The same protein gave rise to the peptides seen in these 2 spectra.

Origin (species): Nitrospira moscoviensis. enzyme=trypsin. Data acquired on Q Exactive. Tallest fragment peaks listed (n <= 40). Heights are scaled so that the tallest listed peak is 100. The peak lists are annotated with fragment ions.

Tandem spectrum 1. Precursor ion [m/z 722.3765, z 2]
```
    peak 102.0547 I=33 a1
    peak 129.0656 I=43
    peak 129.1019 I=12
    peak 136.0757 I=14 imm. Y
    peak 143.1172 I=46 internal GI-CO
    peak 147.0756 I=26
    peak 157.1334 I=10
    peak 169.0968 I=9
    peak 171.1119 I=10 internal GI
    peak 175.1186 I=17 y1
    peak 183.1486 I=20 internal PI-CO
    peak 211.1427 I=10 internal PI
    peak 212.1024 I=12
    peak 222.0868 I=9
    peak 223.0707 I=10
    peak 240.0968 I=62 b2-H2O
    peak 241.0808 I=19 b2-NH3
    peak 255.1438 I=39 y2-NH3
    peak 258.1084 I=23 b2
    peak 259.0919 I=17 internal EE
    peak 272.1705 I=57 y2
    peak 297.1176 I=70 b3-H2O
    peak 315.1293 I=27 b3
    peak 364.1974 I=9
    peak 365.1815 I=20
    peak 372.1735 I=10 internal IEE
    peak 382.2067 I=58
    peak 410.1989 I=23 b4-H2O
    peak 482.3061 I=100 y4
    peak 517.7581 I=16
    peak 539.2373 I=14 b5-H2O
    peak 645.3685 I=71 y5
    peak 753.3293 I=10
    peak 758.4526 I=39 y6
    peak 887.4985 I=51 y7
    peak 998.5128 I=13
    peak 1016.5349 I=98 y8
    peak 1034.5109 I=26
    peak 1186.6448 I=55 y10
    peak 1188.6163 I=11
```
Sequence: EQGIEELYPIPR (99%)

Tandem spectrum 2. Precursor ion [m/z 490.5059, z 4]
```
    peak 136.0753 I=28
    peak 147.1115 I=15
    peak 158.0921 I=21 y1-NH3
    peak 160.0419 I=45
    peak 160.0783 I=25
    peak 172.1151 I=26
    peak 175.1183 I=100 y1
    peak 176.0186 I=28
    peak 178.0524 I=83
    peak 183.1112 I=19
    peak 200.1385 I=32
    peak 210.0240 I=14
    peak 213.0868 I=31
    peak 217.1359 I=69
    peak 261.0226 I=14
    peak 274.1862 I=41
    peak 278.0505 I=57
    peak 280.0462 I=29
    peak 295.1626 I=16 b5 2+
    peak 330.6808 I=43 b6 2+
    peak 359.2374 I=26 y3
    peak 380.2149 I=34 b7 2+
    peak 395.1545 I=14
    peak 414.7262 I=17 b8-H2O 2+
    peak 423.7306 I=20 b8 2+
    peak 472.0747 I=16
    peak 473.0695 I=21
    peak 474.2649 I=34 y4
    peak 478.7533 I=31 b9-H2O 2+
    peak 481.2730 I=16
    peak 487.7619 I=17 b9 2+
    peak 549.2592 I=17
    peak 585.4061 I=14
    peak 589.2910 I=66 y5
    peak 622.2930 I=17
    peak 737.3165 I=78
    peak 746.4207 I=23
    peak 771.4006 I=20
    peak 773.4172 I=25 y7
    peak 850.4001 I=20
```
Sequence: RPPTHAVSQPDAIDDAIR (99%)

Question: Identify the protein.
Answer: Squalene--hopene cyclase (shc, A0A0K2G895).

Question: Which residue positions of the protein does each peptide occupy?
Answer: RPPTHAVSQPDAIDDAIR (55-72), EQGIEELYPIPR (248-259).

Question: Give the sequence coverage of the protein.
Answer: The covered part amounts to 30 of 725 residues (4%).